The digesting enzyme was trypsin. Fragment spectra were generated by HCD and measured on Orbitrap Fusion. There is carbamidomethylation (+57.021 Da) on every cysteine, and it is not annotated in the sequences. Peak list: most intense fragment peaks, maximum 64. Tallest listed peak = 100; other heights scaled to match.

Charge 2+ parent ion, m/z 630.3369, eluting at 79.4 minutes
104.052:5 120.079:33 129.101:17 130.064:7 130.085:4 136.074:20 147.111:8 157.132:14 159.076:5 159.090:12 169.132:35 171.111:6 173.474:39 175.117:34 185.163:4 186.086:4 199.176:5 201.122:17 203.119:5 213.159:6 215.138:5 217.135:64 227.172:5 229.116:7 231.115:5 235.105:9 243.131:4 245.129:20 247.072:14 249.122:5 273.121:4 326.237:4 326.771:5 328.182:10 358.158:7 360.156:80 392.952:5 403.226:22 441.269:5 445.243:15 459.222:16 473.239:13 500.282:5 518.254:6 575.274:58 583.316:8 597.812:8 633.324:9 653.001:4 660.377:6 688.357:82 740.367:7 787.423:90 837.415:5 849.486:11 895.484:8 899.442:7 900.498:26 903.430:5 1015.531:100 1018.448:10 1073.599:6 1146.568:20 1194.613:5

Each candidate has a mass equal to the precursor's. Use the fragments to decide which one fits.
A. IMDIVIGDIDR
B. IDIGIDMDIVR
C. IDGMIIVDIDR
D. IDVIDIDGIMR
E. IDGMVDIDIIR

Chosen: A (IMDIVIGDIDR). Matched fragment ions of the b and y series: 12 for A, 3 for B, 5 for C, 5 for D and 3 for E.

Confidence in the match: high
Matched peaks: 1015.531 = y(9), 787.423 = y(7), 688.357 = y(6), 360.156 = b(3), 217.135 = a(2), 575.274 = y(5), 175.117 = y(1), 900.498 = y(8), 403.226 = y(3), 245.129 = b(2), 1146.568 = y(10), 201.122 = int. DI-28, 459.222 = int. MDIV, 445.243 = a(4), 247.072 = int. MD, 473.239 = b(4), 328.182 = int. DIV, 229.116 = int. DI, 213.159 = int. IV, 171.111 = int. IG, 518.254 = y(4), 441.269 = int. DIVI, 104.052 = imm. M, 185.163 = int. IV-28